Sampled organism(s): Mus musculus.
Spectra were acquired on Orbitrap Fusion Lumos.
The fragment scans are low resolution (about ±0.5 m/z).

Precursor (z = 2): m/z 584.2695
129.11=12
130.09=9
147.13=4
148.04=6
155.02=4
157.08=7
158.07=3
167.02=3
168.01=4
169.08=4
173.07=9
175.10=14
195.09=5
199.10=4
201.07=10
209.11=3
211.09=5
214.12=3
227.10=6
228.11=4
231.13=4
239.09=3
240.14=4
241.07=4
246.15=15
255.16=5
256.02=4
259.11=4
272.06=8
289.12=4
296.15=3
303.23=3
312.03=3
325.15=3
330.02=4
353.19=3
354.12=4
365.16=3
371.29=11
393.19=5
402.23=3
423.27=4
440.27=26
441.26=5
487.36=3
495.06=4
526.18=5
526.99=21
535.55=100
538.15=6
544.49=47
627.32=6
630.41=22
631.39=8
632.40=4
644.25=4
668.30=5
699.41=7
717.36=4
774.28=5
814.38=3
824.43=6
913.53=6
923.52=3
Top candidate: RVDS[Phospho]PMLNR
Estimated probability: 99%
Other candidates: none found
Mods: phosphorylation on S4 | Chemical formula: C44H79N16O17PS | Theoretical neutral mass: 1166.5267 Da | Error: -2.0 ppm | Cleavages seen: 5 of 8 | Protein match: Serine/threonine-protein kinase BRSK2 (Brsk2, Q69Z98) | Position in protein: 365-373 | Stretches of unproven order: R1-D3, P5-M6
Peaks accounted for: 129.11 -> a1; 157.08 -> y1-H2O; 175.10 -> y1; 239.09 -> b2-NH3; 289.12 -> y2; 353.19 -> b3-H2O; 354.12 -> b3-NH3; 371.29 -> b3; 402.23 -> y3; 440.27 -> b4-H3PO4; 441.26 -> b4-H3PO4 13C; 535.55 -> parent-H3PO4++; 538.15 -> b4; 630.41 -> y5; 631.39 -> y5 13C; 668.30 -> b6-H3PO4; 699.41 -> y6-H3PO4; 814.38 -> y7-H3PO4; 913.53 -> y8-H3PO4